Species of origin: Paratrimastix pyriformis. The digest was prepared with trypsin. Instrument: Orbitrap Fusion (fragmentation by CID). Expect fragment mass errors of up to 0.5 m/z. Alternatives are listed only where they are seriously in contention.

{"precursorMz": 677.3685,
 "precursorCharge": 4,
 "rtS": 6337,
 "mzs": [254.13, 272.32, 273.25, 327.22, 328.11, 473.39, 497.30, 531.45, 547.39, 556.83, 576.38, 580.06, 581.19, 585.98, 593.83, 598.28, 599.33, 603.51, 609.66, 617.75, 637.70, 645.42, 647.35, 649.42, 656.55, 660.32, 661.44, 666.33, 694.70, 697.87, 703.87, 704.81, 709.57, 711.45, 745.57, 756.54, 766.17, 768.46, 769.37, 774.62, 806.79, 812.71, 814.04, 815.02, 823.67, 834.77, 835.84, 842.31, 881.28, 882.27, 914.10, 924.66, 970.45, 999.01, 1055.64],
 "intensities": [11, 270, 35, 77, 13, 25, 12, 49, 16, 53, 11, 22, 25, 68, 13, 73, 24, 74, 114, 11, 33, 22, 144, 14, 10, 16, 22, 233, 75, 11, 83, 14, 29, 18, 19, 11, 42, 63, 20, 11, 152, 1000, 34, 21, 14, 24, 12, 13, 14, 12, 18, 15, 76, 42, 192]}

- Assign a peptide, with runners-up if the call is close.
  {"[+229.1629]-QDLPGALHVEQIHSALGLPNDPR": 0.99}

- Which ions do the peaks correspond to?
  y2 (272.32) | y5 (598.28) | y7 (768.46) | b2 (473.39) | b8++ (531.45) | b12++ (766.17) | b13++ (834.77) | b15+++ (609.66) | b16+++ (647.35) | b18+++ (703.87) | b21+++ (812.71) | b4-NH3 or b17+++ (666.33) | b21-H2O+++ or b21-NH3+++ (806.79) | y5 isotope (599.33) | y7 isotope (769.37)

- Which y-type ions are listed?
  y2, y5 and y7.